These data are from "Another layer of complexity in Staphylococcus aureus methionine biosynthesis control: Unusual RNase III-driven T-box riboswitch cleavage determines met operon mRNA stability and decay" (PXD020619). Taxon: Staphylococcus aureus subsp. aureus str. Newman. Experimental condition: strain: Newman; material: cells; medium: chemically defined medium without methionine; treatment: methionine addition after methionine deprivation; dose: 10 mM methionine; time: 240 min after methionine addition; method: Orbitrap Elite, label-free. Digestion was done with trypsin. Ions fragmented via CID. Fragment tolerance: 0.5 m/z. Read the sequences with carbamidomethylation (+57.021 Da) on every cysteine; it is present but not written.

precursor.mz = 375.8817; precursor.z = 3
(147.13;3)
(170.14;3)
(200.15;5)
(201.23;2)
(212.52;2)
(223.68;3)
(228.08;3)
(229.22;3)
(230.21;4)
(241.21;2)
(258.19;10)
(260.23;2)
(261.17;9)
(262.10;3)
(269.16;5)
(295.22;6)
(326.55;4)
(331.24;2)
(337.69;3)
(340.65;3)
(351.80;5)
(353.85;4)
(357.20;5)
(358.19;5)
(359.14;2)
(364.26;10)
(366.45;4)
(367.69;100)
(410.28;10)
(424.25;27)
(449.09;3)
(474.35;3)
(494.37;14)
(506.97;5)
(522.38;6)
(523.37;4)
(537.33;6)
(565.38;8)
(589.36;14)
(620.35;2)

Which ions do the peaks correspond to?
y1 +K (147.13); y2 +N (261.17); y3 +Y (424.25); y4 +L (537.33); y4++ (269.16); b4 (474.35); b5 +D (589.36); b5++ (295.22); b6++ +L (351.80); b3-H2O (357.20); b3-NH3 (358.19); a2 (200.15); y6-H2O++ or y6-NH3++ (367.69)

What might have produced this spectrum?
KVFVDLYNK
Probability correct: 0.99